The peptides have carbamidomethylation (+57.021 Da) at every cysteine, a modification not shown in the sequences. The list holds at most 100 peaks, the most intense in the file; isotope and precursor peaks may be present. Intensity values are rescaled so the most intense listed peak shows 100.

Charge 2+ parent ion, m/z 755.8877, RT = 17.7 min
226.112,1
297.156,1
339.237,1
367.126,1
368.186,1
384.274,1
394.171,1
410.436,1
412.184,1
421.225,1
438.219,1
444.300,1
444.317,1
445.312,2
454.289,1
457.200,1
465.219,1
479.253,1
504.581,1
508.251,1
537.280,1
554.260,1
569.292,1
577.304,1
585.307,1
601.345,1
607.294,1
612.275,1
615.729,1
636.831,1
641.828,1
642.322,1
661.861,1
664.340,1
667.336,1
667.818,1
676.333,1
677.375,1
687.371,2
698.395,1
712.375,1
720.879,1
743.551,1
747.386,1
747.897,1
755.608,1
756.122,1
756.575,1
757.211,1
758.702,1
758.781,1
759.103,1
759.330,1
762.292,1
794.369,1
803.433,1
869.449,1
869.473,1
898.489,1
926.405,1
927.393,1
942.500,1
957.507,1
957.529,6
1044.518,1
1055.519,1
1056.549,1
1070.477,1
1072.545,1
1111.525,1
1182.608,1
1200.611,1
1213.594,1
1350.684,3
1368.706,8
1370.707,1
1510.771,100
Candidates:
- AAPAGADAQAQDLRR, 60%
Precursor neutral mass: 1509.761 Da
Fragment annotation:
- 368.186: b5
- 421.225: b6-H2O
- 444.300: y3
- 554.260: b7
- 607.294: b8-H2O
- 676.333: y13-NH3++
- 747.386: precursor-NH3++
- 869.449: y7-NH3
- 957.529: y8
- 1055.519: y9-NH3
- 1072.545: y9
- 1182.608: y11-H2O
- 1200.611: y11
- 1350.684: y13-H2O
- 1368.706: y13
- 1510.771: precursor

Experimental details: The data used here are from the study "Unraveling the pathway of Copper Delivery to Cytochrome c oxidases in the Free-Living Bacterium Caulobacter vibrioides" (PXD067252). The specimen is from Caulobacter vibrioides NA1000. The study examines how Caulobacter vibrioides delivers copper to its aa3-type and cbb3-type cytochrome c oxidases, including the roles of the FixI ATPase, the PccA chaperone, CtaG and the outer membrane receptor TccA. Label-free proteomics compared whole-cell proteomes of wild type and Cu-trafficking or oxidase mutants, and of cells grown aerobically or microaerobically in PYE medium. The sample: strain: NA1000; material: whole cells. The digest was prepared with trypsin. Which instrument? timsTOF Pro.